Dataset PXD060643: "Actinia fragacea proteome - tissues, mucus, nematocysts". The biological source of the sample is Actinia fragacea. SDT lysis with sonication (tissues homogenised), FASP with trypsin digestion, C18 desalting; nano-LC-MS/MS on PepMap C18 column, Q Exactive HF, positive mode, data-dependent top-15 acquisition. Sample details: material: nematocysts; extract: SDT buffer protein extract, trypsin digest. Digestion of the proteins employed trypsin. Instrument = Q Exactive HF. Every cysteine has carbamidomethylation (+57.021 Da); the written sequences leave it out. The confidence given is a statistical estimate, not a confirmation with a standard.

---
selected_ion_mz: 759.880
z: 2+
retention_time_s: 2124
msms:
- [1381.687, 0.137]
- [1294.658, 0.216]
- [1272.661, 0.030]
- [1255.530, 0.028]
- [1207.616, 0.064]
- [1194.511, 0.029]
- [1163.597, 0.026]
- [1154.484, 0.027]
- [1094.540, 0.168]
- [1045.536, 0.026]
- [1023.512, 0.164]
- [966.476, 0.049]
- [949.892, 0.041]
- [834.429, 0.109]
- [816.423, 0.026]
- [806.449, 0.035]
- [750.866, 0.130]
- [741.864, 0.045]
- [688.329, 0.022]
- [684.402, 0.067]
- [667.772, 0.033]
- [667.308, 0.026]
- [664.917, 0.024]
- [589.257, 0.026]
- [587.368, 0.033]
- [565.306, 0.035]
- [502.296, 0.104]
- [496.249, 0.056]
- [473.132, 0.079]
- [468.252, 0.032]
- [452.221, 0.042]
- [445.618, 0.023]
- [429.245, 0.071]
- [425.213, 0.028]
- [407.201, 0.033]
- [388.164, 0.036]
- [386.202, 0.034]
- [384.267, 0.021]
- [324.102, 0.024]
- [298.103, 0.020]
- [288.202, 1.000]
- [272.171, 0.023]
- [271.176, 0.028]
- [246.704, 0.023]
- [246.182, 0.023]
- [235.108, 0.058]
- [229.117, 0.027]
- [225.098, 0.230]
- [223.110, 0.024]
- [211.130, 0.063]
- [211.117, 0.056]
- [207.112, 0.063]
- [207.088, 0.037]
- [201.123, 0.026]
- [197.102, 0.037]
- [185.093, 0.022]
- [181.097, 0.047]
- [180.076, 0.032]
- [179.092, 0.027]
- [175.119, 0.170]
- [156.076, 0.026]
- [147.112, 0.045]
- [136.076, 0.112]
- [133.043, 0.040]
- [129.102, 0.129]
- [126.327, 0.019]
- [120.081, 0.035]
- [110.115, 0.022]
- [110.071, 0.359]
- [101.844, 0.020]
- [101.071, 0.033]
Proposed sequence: HSSLAGCQIINYR
ID confidence: very strong, 99%
Matched intensity: 44%
Bond coverage: 10 of 12
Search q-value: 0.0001
Neutral mass: 1517.745 Da
Fragment assignments: y1 at 175.119; y3 at 452.221; y4 at 565.306; y6 at 806.449; y7 at 966.476; y8 at 1023.512; y9 at 1094.540; y10 at 1207.616; y11 at 1294.658; y12 at 1381.687; b2 at 225.098; b4 at 425.213; b5 at 496.249; b2-H2O at 207.088; b4-H2O at 407.201; a2 at 197.102; a5 at 468.252; parent-H2O(2+) at 750.866; SL internal at 201.123; imm(Q) at 101.071; imm(H) at 110.071; imm(C(cam)) at 133.043; imm(Y) at 136.076